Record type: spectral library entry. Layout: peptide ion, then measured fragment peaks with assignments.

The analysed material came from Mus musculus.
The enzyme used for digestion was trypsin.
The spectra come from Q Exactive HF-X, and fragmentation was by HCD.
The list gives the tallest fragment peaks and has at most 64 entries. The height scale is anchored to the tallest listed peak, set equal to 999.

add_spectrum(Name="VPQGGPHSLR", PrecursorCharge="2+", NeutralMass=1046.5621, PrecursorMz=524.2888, peakList=[(101.072, 58, "immonium Q"), (102.055, 19), (110.072, 84, "immonium H"), (115.087, 20), (120.081, 62), (129.103, 128), (130.086, 24), (133.043, 18), (136.075, 28), (147.113, 25), (159.091, 54), (166.061, 74), (169.134, 95, "a2+"), (170.060, 50), (175.119, 123, "y1+"), (197.129, 73, "b2+"), (198.123, 39, "internal PQ-CO"), (204.134, 28), (207.124, 33, "internal PH-CO"), (209.092, 25), (212.040, 24), (215.139, 22), (216.756, 43), (223.156, 19), (226.119, 128, "internal PQ"), (235.119, 248, "internal PH"), (239.113, 18), (246.156, 140), (251.150, 28), (348.204, 25), (362.196, 19, "y7++"), (375.236, 42, "y3+"), (417.223, 77, "y8-H2O++"), (417.716, 152, "y8-NH3++"), (426.229, 68, "y8++"), (431.220, 36), (457.236, 142), (465.750, 50, "y9-H2O++"), (466.240, 45, "y9-NH3++"), (474.265, 28), (474.754, 999, "y9++"), (480.248, 49), (507.235, 28), (515.286, 32, "p-H2O++"), (515.779, 17, "p-NH3++"), (574.281, 17), (599.290, 35), (600.295, 45), (609.347, 59, "y5+"), (644.320, 21), (648.302, 25), (662.360, 17), (666.371, 40, "y6+"), (698.358, 57), (699.362, 107), (723.389, 308, "y7+"), (801.410, 22), (811.444, 70), (812.445, 181), (834.422, 32, "y8-NH3+"), (846.447, 18), (851.447, 191, "y8+"), (862.415, 23), (948.504, 51, "y9+")])
Confidence in the match: very high

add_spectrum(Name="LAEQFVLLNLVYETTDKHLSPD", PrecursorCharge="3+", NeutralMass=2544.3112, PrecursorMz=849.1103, peakList=[(101.071, 125, "immonium Q"), (102.055, 165, "immonium E"), (120.081, 353, "immonium F"), (129.066, 128), (129.102, 217), (136.076, 229, "immonium Y"), (147.077, 124), (157.134, 614, "a2+"), (161.092, 124), (171.076, 202), (185.129, 916, "b2+"), (201.087, 137, "internal AE"), (228.135, 148, "internal LN"), (231.098, 999, "y2+"), (240.099, 306, "internal EQ-H2O"), (242.114, 510), (258.109, 349, "internal EQ"), (260.128, 260), (284.161, 119), (303.928, 473), (314.172, 290, "b3+"), (318.130, 399, "y3+"), (329.144, 223, "internal AEQ"), (331.197, 160), (341.218, 161, "internal LLN"), (360.228, 130, "internal FVL"), (387.167, 207), (424.219, 130, "b4-H2O+"), (440.286, 145, "internal VLLN"), (442.230, 228, "b4+"), (454.305, 118, "internal LLNL"), (490.298, 118), (553.373, 142), (688.364, 193, "b6+"), (696.365, 136, "y6+"), (791.412, 121), (814.940, 118), (847.440, 249), (864.474, 149), (872.942, 270, "y15++"), (896.478, 192), (912.442, 174, "y8+"), (914.463, 218), (929.483, 289, "y16++"), (937.495, 130), (967.517, 124), (977.533, 170), (978.018, 220), (979.008, 244, "y17++"), (987.989, 293), (1013.489, 146, "y9+"), (1044.522, 121), (1045.038, 158), (1052.541, 155, "y18++"), (1053.058, 396), (1053.544, 156), (1075.502, 197), (1088.054, 354), (1098.558, 150), (1231.544, 206), (1298.636, 131), (1305.605, 362, "y11+"), (1404.661, 182, "y12+"), (1422.711, 127)])
Confidence in the match: very high